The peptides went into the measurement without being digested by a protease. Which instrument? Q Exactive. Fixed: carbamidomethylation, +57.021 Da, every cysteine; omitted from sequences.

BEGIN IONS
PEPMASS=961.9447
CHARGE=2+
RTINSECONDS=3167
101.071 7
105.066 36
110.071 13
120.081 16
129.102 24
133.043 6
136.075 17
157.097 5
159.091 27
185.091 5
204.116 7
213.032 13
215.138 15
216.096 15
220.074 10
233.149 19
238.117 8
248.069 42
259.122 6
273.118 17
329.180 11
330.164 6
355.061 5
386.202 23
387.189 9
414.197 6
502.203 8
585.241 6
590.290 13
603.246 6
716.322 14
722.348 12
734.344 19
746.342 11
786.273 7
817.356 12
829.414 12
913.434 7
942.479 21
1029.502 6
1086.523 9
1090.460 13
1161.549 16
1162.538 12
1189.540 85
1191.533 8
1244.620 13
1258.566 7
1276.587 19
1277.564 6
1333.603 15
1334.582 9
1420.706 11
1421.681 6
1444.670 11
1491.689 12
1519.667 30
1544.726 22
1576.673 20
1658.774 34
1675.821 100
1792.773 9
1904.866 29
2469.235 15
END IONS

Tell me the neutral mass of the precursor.
M = (m/z − 1.00728) × 2 = 1921.875 Da.

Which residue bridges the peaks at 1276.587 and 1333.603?
The residue matching the gap of 57.016 is glycine (G), residue mass 57.021.

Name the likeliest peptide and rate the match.
- SCPSAGTRCLVSGWGNTL [0.99]

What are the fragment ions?
133.043 immonium C(cam) | 157.097 int(PS-CO) | 159.091 immonium W | 185.091 int(PS) | 215.138 y2-H2O | 216.096 int(NT) | 220.074 a2 | 233.149 y2 | 248.069 b2 | 273.118 int(GNT) | 329.180 y3-H2O | 330.164 y3-NH3 | 386.202 y4-H2O | 387.189 y4-NH3 | 414.197 int(PSAGT) | 590.290 y5 | 734.344 y7 | 817.356 b8 | 829.414 y16-H2O 2+ | 1090.460 b10 | 1161.549 a11 | 1189.540 b11 | 1244.620 y11-H2O | 1258.566 b12-H2O | 1276.587 b12 | 1333.603 b13 | 1420.706 y13 | 1519.667 b14 | 1576.673 b15 | 1658.774 y16-NH3 | 1675.821 y16